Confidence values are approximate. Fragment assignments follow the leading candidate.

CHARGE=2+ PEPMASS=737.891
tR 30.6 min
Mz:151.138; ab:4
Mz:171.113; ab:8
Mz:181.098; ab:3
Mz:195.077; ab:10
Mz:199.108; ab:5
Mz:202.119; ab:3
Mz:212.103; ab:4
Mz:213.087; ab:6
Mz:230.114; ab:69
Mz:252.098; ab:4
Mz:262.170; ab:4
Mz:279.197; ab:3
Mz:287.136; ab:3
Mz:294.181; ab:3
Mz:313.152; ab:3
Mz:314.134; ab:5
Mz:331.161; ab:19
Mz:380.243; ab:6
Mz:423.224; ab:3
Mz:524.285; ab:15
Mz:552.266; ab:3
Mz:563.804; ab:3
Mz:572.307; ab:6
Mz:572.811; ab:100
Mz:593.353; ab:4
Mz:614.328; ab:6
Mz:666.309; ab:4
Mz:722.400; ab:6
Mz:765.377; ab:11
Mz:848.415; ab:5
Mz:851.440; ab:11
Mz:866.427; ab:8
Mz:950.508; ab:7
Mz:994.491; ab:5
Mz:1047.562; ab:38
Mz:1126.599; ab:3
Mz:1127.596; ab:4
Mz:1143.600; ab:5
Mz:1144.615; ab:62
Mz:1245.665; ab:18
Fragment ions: 151.14: y1, 279.20: y2, 380.24: y3, 593.35: y5, 722.40: y6, 851.44: y7, 950.51: y8, 1047.56: y9, 524.29: y9(2+), 1144.62: y10, 572.81: y10(2+), 1245.67: y11, 230.11: b2, 331.16: b3, 262.17: y2-NH3, 1126.60: y10-H2O, 1127.60: y10-NH3, 563.80: y10-H2O(2+), 614.33: y11-H2O(2+), 212.10: b2-H2O, 213.09: b2-NH3, 313.15: b3-H2O, 314.13: b3-NH3, 202.12: a2, 171.11: int(TP-CO), 181.10: int(TP-H2O), 199.11: int(TP), 294.18: int(PPV), 423.22: int(PPVE), 552.27: int(PPVEE), 666.31: int(PPVEEN)
Candidate: TQTPPVEENVTQK[+4.0251], confident
PTMs: a SILAC label on K13; Calculated monoisotopic mass: 1473.7613 Da; Intensity explained: 88%; Backbone bonds with an ion: 10 of 12; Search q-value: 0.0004; From protein: tRNA N(3)-cytidine methyltransferase METTL2B (METTL2B, Q6P1Q9); Residues: 152-164; Species: Homo sapiens; Precursor neutral mass: 1473.767 Da

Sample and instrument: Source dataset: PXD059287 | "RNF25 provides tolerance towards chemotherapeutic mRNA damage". The sample was sourced from Homo sapiens. SILAC HAP1 lysates (RIPA, 500 mM NaCl, sonication) pooled 1:1:1, acetone precipitated, trypsin digested; diGly antibody or TiO2 enrichment, SCX fractionation, StageTips; nanoLC C18 55 cm, DDA top15 HCD on Orbitrap. Experimental condition: strain: HAP1; material: cells; dose: 5 µM; time: 4 hours; extract: diGly (ubiquitin remnant) peptide enrichment. Protein cleavage by trypsin. Precursors were fragmented using HCD; instrument: Q Exactive Plus.